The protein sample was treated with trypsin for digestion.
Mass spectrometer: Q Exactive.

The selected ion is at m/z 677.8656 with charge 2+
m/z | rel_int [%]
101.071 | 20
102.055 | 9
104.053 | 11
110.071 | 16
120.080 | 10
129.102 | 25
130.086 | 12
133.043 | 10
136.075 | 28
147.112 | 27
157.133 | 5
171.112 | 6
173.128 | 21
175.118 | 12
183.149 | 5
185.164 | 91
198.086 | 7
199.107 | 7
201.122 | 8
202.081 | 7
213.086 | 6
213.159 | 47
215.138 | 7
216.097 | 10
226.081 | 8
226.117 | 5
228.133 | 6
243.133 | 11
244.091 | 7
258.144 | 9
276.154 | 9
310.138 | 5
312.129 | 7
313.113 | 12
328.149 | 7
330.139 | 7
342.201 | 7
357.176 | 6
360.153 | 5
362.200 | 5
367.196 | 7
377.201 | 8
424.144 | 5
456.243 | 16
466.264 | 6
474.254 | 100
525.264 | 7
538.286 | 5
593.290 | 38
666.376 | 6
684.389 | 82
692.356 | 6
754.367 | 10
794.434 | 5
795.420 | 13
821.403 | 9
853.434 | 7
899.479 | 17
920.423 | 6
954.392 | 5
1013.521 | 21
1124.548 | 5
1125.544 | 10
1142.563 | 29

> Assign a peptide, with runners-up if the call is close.
VLENSQPLPTEK [99%]

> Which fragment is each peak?
101.071 imm(Q); 102.055 imm(E); 129.102 y1-H2O; 130.086 y1-NH3; 147.112 y1; 171.112 int(PT-CO); 185.164 a2; 198.086 int(SQ-H2O); 199.107 int(PT); 202.081 int(NS); 213.159 b2; 215.138 int(LE-CO); 216.097 int(SQ); 226.081 int(EN-H2O); 226.117 int(QP); 243.133 int(LE); 244.091 int(EN); 258.144 y2-H2O; 276.154 y2; 310.138 int(PTE-H2O); 312.129 int(NSQ-H2O); 328.149 int(PTE); 330.139 int(NSQ); 342.201 b3; 357.176 int(LEN); 377.201 y3; 456.243 b4; 474.254 y4; 525.264 b5-H2O; 538.286 int(PLPTE); 666.376 y6-H2O; 684.389 y6; 794.434 y7-H2O; 795.420 y7-NH3; 899.479 y8; 1013.521 y9; 1124.548 y10-H2O; 1125.544 y10-NH3; 1142.563 y10

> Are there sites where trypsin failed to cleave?
Missed cleavages: none.

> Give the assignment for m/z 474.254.
That peak, m/z 474.254, is y4: the last 4 residues (PTEK), charge 1+.